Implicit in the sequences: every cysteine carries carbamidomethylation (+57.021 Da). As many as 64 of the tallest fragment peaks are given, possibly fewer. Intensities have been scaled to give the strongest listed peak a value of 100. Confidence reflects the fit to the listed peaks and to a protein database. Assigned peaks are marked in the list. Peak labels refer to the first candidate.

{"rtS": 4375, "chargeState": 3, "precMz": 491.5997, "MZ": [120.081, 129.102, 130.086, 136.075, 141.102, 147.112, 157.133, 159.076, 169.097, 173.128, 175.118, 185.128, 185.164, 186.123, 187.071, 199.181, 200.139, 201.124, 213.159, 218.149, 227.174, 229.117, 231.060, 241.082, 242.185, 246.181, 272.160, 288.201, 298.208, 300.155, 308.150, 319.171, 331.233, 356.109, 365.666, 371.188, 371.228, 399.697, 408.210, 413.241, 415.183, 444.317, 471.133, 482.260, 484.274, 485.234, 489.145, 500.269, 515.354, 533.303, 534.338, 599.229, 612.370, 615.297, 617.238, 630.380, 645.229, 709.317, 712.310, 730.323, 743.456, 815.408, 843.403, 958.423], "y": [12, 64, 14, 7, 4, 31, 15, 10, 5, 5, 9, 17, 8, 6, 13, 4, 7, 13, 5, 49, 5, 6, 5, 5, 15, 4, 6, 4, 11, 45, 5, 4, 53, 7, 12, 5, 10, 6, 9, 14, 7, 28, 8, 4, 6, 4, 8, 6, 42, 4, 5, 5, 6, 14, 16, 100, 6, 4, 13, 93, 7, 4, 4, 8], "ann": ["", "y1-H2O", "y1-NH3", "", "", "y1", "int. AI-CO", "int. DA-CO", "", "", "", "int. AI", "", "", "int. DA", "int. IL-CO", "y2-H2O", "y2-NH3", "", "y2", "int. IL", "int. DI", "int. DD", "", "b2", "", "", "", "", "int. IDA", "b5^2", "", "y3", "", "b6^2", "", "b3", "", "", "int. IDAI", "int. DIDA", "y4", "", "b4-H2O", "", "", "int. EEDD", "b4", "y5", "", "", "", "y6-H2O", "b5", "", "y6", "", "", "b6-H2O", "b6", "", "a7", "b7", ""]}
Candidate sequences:
- LKEEDDIDAILAK (0.99)
PTMs: none; Chemical formula: C64H109N15O24; Calculated mass: 1471.7770 Da; Mass error: +0.2 ppm; Backbone bonds with an ion: 11 of 12; Order not fixed by the main ion series: L1-K2

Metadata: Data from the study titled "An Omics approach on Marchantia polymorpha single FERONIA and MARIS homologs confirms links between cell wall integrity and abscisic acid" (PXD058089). Species sampled: Marchantia polymorpha. Experimental condition: run type: fraction series; material: thallus with rhizoids; pooled conditions: Tak-1, Tak-2, Mpfer-1, Mpmri-1; extract: strong cation exchange fractionation; fraction: SCX fraction 6. Enzymatic digestion was performed using trypsin. Tandem mass spectra were obtained on Q Exactive Plus by means of HCD fragmentation.